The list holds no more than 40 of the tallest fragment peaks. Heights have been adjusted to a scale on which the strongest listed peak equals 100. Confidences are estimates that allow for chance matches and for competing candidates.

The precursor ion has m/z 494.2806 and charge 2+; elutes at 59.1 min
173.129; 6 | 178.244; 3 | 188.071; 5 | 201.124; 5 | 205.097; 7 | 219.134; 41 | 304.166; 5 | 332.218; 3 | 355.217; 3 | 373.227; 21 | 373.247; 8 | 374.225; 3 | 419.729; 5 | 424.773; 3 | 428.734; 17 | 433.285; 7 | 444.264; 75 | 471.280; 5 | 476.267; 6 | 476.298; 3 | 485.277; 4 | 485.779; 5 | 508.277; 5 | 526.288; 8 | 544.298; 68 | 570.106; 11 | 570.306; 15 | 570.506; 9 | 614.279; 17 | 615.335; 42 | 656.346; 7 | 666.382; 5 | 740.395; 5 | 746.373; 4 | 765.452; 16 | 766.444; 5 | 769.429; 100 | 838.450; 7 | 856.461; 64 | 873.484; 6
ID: KLMAPDISL
P(correct): 0.99
Could also be: -
Mods: none | Calculated mass: 986.5471 Da | Matched intensity: 75% | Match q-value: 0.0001 | Observed mass: 986.547 Da
Marked peaks:
201.124  y2-H2O
219.134  y2
332.218  y3
355.217  b3-H2O
373.227  b3
419.729  b8-H2O++
428.734  b8++
444.264  b4
485.277  p-H2O++
526.288  y5-H2O
544.298  y5
615.335  y6
656.346  b6
746.373  y7
769.429  b7
838.450  b8-H2O
856.461  b8

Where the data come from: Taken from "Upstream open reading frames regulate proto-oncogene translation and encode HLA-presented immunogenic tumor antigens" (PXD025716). The specimen is from Homo sapiens. Conditions of this sample: material: CD34-enriched hematopoietic progenitor cells from mobilized blood; clinical group: benign (no hematological malignancy); extract: HLA class I peptides (W6/32 immunoaffinity); method: nano-LC-MS/MS, Orbitrap Fusion Lumos, CID, positive. No protease was used to prepare these peptides. The peptide ions were fragmented by CID.